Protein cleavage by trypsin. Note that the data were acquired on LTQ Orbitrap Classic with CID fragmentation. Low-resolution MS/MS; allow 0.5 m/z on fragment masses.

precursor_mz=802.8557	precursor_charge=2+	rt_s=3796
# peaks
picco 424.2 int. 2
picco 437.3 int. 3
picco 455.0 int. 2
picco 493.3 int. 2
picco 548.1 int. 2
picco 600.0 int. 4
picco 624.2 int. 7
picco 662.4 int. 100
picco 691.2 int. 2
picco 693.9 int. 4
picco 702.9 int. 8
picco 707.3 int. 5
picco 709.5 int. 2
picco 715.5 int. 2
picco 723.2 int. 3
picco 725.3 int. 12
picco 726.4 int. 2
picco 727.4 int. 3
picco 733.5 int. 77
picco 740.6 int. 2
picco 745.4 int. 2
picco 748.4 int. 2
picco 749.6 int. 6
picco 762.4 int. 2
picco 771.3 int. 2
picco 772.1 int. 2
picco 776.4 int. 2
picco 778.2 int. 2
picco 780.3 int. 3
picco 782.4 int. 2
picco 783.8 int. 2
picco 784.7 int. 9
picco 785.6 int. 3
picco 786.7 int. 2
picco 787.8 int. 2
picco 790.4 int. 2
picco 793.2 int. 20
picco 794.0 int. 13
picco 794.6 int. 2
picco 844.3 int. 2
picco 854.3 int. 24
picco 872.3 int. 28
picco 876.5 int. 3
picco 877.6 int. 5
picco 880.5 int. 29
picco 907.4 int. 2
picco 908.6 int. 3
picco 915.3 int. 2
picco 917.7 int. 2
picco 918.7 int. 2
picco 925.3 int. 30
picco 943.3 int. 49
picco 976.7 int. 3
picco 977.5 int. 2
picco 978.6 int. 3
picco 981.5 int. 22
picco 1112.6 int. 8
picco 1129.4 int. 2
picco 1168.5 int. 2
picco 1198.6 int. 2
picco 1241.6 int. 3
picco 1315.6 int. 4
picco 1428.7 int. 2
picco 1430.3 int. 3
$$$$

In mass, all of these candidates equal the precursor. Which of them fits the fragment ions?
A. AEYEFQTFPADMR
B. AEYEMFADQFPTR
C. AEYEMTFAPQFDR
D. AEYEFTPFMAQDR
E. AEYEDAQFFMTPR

Option C.

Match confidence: secure
Identified fragments: 437.3 is y3, 493.3 is b4, 624.2 is b5, 662.4 is y5, 702.9 is y11++, 707.3 is b6-H2O, 725.3 is b6, 726.4 is b6 iso1, 733.5 is y6, 854.3 is b7-H2O, 872.3 is b7, 880.5 is y7, 925.3 is b8-H2O, 943.3 is b8, 981.5 is y8, 1112.6 is y9, 1168.5 is b10, 1241.6 is y10, 1315.6 is b11